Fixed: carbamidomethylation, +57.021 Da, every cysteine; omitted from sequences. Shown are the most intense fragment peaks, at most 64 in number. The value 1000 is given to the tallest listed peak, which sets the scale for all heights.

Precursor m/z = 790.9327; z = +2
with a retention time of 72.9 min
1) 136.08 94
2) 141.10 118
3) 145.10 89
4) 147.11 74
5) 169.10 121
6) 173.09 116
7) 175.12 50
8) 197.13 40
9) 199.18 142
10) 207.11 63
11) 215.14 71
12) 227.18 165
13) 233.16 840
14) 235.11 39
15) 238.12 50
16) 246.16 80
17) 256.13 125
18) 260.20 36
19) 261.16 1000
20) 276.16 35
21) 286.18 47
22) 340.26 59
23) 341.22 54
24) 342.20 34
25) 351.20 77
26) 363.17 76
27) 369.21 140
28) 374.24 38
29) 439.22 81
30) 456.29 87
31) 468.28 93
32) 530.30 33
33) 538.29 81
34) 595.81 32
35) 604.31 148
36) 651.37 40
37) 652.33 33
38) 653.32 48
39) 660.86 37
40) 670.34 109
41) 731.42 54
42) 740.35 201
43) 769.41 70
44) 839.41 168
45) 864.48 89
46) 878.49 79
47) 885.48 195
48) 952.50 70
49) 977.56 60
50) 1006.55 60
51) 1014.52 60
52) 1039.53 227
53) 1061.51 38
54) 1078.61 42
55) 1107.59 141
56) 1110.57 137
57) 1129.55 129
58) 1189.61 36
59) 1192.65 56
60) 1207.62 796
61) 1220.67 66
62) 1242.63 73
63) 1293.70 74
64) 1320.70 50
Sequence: IFIPASLVSDVYEK
Estimated confidence: 0.99
Alternatives: n/a
Modified residues: none
Matched intensity: 63%
Bonds covered: 12 of 13
Neutral mass: 1579.851 Da
Order not shown by the fragments: I1-F2
Labelled peaks:
y1 147.11
y2 276.16
y3 439.22
y4 538.29
y5 653.32
y6 740.35
y7 839.41
y8 952.50
y9 1039.53
y10 1110.57
y11 1207.62
y11++ 604.31
y12 1320.70
y12++ 660.86
b2 261.16
b3 374.24
y11-H2O 1189.61
a2 233.16
int(PA-CO) 141.10
int(PA) 169.10
int(PAS-H2O) 238.12
int(PAS) 256.13
int(IPAS) 369.21
int(PASLV) 468.28
Y immonium 136.08
Probably co-isolated: AYQITQFFQPLAR (2+, m/z 791.92): y1 175.12, b2 235.11, y2 246.16, b3 363.17, y4 456.29, y6 731.42, y7 878.49, y8 1006.55, y9 1107.59, y10 1220.67

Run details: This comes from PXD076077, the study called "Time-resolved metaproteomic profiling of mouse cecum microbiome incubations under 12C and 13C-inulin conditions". Digestion was done with trypsin. Fragmentation by HCD; spectra measured on Orbitrap Fusion.